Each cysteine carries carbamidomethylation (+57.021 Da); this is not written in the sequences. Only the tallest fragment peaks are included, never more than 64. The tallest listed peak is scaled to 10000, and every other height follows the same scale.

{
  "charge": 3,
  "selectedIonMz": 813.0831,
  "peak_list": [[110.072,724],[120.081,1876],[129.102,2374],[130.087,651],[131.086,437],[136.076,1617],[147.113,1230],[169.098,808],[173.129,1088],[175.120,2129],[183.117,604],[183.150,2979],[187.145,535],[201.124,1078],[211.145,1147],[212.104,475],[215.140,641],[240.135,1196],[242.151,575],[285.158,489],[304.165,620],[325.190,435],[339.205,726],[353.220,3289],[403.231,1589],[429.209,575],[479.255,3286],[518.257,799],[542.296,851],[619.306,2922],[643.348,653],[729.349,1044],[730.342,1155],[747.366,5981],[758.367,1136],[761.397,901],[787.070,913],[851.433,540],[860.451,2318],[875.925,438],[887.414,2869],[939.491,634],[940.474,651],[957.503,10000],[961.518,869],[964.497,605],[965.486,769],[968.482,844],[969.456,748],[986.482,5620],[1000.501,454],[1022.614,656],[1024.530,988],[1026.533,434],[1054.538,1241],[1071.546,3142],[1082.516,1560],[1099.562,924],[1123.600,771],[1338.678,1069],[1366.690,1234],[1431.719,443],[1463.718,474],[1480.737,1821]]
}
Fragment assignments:
- 175.12: y1 +R
- 304.17: y2 +E
- 403.23: y3 +V
- 518.26: y4 +D
- 619.31: y5 +T
- 747.37: y6 +Q
- 860.45: y7 +I
- 957.50: y8 +P
- 479.26: y8++
- 1071.55: y9 +N
- 1338.68: y12 +D(-h2o)GL
- 429.21: b4
- 542.30: b5 +I
- 643.35: b6 +T
- 758.37: b7 +D
- 887.41: b8 +E
- 986.48: b9 +V
- 1099.56: b10 +L
- 1366.69: b13 +D(-h2o)GL
- 1480.74: b14 +N
- 729.35: y6-H2O
- 730.34: y6-NH3
- 939.49: y8-H2O
- 940.47: y8-NH3
- 969.46: b9-NH3
- 1463.72: b14-NH3
- 183.15: internal PI-CO
- 187.15: internal IT-CO
- 211.15: internal PI
- 212.10: internal NP
- 215.14: internal IT
- 242.15: internal IQ
- 285.16: internal GLN
- 325.19: internal LNP
- 339.21: internal PIQ
Rank 1: KANDITDEVLD(-h2o)GLNPIQTDVER
Chance of being right: 85%
Modifications: dehydration on D11
Molecular formula: C103H169N29O39
Calculated monoisotopic mass: 2436.2132 Da
Mass error: +5.8 ppm
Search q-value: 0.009
Taxon: Homo sapiens

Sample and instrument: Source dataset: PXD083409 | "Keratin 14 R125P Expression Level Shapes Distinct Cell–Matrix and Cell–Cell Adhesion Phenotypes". Sample species: Homo sapiens. Sample details: material: integrin adhesion complexes from keratinocytes; time: 72 h culture; extract: DTBP-crosslinked integrin adhesion complex isolation, in-gel trypsin digestion. The peptides result from digestion with trypsin. The data come from Q Exactive HF.